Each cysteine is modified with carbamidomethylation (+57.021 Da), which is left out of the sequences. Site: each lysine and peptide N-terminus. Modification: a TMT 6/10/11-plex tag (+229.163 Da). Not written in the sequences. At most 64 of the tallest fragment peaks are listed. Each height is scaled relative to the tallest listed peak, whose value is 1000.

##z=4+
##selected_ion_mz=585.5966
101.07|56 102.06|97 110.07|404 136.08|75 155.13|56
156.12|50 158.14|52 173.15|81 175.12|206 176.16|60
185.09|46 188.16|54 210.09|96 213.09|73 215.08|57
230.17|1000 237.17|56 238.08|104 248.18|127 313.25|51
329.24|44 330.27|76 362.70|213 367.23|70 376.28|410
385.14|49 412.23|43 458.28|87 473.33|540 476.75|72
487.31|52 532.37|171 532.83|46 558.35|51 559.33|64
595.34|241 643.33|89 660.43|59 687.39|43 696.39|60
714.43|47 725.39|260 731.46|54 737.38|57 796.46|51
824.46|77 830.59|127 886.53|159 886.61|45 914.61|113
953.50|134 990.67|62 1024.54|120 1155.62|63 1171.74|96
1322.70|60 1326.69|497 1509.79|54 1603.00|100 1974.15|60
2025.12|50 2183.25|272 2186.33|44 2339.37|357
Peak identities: {"110.07": "imm(H)", "230.17": "tag ion", "237.17": "y2(2+)", "367.23": "b1", "376.28": "y1", "473.33": "y2", "737.38": "b5", "830.59": "y3", "1509.79": "b9", "1603.00": "y7", "2339.37": "precursor"}
Candidates:
  HASPDKWNDKPK	fairly confident
Mods: only the fixed ones
Calculated monoisotopic mass: 2338.3569 Da
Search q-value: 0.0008
Source protein: Chromosome alignment-maintaining phosphoprotein 1 (CHAMP1, Q96JM3)
Protein positions: 85-96
Species: Homo sapiens
Precursor neutral mass: 2338.357 Da
Order not shown by the fragments: A2-D5, K6-D9

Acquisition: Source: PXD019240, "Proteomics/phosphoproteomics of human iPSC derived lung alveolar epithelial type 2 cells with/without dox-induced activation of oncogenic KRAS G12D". Sample from Homo sapiens. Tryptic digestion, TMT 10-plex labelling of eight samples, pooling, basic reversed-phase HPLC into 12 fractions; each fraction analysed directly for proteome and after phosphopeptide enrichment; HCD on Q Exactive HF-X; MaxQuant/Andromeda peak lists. Conditions of this sample: strain: iPSC line with NKX2-1 GFP and SFTPC tdTomato reporters; material: iPSC-derived alveolar epithelial type 2 cells; genotype: doxycycline-inducible KRAS G12D in AAVS1; extract: whole proteome; tmt mix: doxycycline vs vehicle. Proteins were proteolysed with trypsin. Instrument of acquisition: Q Exactive HF-X. The software merged each recognised isotope cluster into one peak at charge 1.